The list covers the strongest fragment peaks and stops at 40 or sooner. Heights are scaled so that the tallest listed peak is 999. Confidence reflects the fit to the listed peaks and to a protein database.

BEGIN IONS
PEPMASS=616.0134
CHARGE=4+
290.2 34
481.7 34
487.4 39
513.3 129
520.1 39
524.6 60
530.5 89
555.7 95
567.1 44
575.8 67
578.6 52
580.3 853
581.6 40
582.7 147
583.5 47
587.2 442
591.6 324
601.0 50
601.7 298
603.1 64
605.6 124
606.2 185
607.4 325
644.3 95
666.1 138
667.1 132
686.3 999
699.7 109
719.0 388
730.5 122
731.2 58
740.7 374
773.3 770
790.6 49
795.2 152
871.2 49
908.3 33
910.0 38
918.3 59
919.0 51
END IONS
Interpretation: GSYGS[Phospho]DPEEEEYRQQLAAHSK, probability 0.55 or GS[Phospho]YGSDPEEEEYRQQLAAHSK, probability 0.35
Localization is not certain.
From protein: Tight junction protein 2 (Tjp2, Q9Z0U1); Species: Mus musculus
Ions assigned, taking the likeliest candidate: 686.3 = y18-H3PO4 3+, 773.3 = y19 3+, 719.0 = y18 3+, 591.6 = precursor-H3PO4 4+, 601.7 = y10 2+, 795.2 = y13 2+, 666.1 = y11 2+, 513.3 = y5, 730.5 = y12 2+, 699.7 = y17 3+, 644.3 = y16 3+, 530.5 = y13 3+, 918.3 = b15 2+, 790.6 = b13 2+, 581.6 = b11-H3PO4 2+, 487.4 = y12 3+, 290.2 = b3-H2O

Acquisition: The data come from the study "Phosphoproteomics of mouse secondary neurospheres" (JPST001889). The sample was prepared from Mus musculus. Sample conditions: material: secondary neurospheres (neural stem cells). Proteins were subjected to digestion with trypsin. Acquisition instrument: LTQ Orbitrap. Fragment m/z values are accurate only to about 0.5.